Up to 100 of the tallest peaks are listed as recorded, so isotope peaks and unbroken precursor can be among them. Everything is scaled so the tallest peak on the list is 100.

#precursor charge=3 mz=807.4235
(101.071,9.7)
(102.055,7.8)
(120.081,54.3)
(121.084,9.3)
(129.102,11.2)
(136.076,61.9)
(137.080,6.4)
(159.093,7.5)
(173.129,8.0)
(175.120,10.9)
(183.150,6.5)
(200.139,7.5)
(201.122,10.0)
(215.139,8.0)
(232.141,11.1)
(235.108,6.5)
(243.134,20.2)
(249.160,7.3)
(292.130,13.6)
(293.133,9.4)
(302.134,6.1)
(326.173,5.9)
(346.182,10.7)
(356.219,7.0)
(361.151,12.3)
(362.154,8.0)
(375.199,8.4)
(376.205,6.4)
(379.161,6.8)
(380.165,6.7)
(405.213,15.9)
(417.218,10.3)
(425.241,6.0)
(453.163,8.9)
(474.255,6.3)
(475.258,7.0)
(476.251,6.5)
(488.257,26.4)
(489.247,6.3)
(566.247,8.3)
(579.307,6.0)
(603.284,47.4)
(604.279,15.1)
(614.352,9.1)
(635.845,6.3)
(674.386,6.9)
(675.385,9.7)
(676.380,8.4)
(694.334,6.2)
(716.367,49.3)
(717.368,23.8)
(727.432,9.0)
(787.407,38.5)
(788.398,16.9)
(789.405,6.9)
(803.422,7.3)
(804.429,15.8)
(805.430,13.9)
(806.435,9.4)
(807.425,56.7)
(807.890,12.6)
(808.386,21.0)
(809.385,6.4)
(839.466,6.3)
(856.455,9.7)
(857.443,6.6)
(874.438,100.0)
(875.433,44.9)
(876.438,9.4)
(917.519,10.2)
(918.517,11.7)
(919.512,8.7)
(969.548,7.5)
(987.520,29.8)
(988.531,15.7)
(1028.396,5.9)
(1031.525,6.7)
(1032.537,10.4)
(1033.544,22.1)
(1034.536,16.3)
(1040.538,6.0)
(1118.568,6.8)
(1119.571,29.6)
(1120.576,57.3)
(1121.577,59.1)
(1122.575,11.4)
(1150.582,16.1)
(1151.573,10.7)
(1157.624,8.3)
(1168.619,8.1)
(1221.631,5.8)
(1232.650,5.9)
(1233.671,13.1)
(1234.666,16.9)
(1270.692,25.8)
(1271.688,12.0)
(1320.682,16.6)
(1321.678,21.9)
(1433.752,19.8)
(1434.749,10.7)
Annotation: 175.120 y1 +R, 232.141 y2 +G, 346.182 y3 +N, 417.218 y4 +A, 488.257 y5 +A, 603.284 y6 +D, 716.367 y7 +I, 787.407 y8 +A, 874.438 y9 +S, 987.520 y10 +I, 1150.582 y11 +Y, 1221.631 y12 +A, 200.139 b2 +AK, 614.352 b6, 727.432 b7 +I, 969.548 b9 +EL, 1270.692 b12 +TEA, 635.845 b12 2+, 1433.752 b13 +Y, 425.241 b4-NH3, 807.425 precursor 3+, 302.134 TEA internal, 356.219 IEL internal, 102.055 imm. E, 136.076 imm. Y, 137.080 imm. Y 13C, 717.368 y7 13C, 988.531 y10 13C, 1271.688 b12 13C, 1434.749 b13 13C
Peptide candidates: {"AKEITAIELTEAYISAIDAANGR": "secure"}
Molecular formula: C105H174N28O37
Error: -4.5 ppm
Bond coverage: 16 of 22
Precursor neutral mass: 2419.249 Da
Order not shown by the fragments: A1-K2, E3-A6, E8-L9, T10-E11

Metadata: Enzyme: trypsin. The instrument in this experiment was Orbitrap Exploris 480; ions were fragmented by HCD.